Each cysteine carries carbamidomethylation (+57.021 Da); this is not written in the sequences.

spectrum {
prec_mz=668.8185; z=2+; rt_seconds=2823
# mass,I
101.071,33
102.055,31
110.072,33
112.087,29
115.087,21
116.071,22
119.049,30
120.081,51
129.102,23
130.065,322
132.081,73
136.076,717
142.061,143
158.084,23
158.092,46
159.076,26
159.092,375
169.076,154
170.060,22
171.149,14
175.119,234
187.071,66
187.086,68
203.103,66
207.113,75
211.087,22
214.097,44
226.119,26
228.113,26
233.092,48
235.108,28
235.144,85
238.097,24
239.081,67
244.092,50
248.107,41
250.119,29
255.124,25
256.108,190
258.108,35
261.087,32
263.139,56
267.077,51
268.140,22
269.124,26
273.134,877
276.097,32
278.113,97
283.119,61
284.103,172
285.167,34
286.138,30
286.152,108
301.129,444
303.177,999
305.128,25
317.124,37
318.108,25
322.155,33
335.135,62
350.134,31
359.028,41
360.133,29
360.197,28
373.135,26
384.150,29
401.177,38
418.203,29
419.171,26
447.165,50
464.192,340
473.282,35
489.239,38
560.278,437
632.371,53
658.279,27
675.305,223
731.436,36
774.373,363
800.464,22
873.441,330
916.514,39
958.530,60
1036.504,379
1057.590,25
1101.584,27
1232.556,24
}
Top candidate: NWYVVDAADQR
P(correct): 99%
PTMs: none; Formula: C59H85N17O19; Theoretical neutral mass: 1335.6208 Da; Bond coverage: 9 of 10; Protein match: Large ribosomal subunit protein uL13 (rplM, Q31L33); Location: 15-25; Organism: Synechococcus elongatus; Order taken from the database: N1-W2
Fragment annotation:
- y1+, 175.119
- y2+, 303.177
- y3+, 418.203
- y4+, 489.239
- y5+, 560.278
- y6+, 675.305
- y7+, 774.373
- y8+, 873.441
- y9+, 1036.504
- b2+, 301.129
- b3+, 464.192
- y1-NH3+, 158.092
- y2-H2O+, 285.167
- y2-NH3+, 286.152
- y3-NH3+, 401.177
- y6-NH3+, 658.279
- b2-H2O+, 283.119
- b2-NH3+, 284.103
- b3-NH3+, 447.165
- a2+, 273.134
- int. DA-CO, 159.076
- int. DA, 187.071
- int. YV-CO, 235.144
- int. DQ, 244.092
- int. DAA, 258.108
- int. YV, 263.139
- int. VDA, 286.138
- int. DAAD, 373.135
- immonium Q, 101.071
- immonium R-NH3, 112.087
- immonium Y, 136.076
- immonium W, 159.092

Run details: The sample originates from Synechococcus elongatus PCC 7942 = FACHB-805. Isolated thylakoid membranes digested in-solution with trypsin (Rapigest, ammonium bicarbonate), C18 StageTip desalting; nanoLC-MS/MS on a Q Exactive in data-dependent top-10 mode; label-free quantification in Progenesis QI. The sample: strain: PCC 7942; material: isolated thylakoid membranes; genotype: wild type; medium: BG11; treatment: growth light (40 µmol photons m-2 s-1); time: 14 days. Cleavage enzyme: trypsin. Spectra were acquired on Q Exactive.